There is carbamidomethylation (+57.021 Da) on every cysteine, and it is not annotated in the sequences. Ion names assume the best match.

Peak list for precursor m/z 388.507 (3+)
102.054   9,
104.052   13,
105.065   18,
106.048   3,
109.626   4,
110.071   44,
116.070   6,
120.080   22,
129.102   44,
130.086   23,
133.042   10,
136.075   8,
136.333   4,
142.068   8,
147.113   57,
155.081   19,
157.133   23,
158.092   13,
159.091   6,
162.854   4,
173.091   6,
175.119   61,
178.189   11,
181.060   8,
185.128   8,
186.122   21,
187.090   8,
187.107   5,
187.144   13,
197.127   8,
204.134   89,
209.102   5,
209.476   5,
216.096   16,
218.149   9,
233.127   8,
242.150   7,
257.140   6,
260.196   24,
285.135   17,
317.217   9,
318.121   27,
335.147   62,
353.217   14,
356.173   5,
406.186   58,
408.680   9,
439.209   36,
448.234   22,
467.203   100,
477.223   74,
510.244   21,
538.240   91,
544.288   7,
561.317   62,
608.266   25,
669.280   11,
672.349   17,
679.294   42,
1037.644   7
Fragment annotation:
102.054,a1
104.052,imm M
110.071,imm H
120.080,imm F
133.042,imm C(cam)
158.092,y1-NH3
173.091,a2
175.119,y1
209.102,HA internal
257.140,FH-CO internal
285.135,FH internal
318.121,y2-NH3
335.147,y2
356.173,AFH internal
406.186,y3
408.680,y7²⁺
467.203,b4-H2O
477.223,y4
538.240,b5-H2O
608.266,y5
669.280,b6-H2O
679.294,y6
Plausible peptides: {"EAFHAMAACR": "very strong"}
PTMs: only the fixed ones
Elemental formula: C48H74N16O14S2
Explained intensity: 52%
Backbone bonds with an ion: 7 of 9

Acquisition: Sample conditions: material: cells. The protease here was trypsin. The instrument was Orbitrap Fusion Lumos.